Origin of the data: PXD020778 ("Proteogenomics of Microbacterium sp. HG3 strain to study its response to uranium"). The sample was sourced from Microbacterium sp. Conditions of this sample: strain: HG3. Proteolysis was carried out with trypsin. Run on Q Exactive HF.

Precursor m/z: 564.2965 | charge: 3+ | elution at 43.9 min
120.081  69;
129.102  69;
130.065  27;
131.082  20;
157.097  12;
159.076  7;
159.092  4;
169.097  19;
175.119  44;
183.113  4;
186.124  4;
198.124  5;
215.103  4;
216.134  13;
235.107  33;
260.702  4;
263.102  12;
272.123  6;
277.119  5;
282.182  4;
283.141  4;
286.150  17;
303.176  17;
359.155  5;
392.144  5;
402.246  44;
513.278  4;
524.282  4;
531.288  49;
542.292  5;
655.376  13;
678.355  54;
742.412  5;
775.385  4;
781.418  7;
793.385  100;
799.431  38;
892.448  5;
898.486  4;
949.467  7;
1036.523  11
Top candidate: GTSKPALSGVDFEVQR - 99%
Elemental formula: C73H119N21O25
Theoretical neutral mass: 1689.8686 Da
Precursor error: -0.5 ppm
Share of listed intensity explained: 92%
Neutral mass: 1689.868 Da
Stretches of unproven order: G1-T2, S3-A6
Assigned peaks: 120.081 [imm F], 129.102 [internal GV-28], 131.082 [a2], 157.097 [internal GV], 159.076 [b2], 169.097 [internal PA], 175.119 [y1], 198.124 [internal SK-18], 215.103 [internal VD], 216.134 [internal SK], 235.107 [internal DF-28], 263.102 [internal DF], 272.123 [internal GVD], 277.119 [internal FE], 282.182 [internal PAL], 286.150 [y2-17], 303.176 [y2], 359.155 [internal SGVD], 392.144 [internal DFE], 402.246 [y3], 513.278 [y4-18], 524.282 [b6-18], 531.288 [y4], 542.292 [b6], 655.376 [b7], 678.355 [y5], 742.412 [b8], 781.418 [b9-18], 793.385 [y6], 799.431 [b9], 892.448 [y7], 898.486 [b10], 949.467 [y8]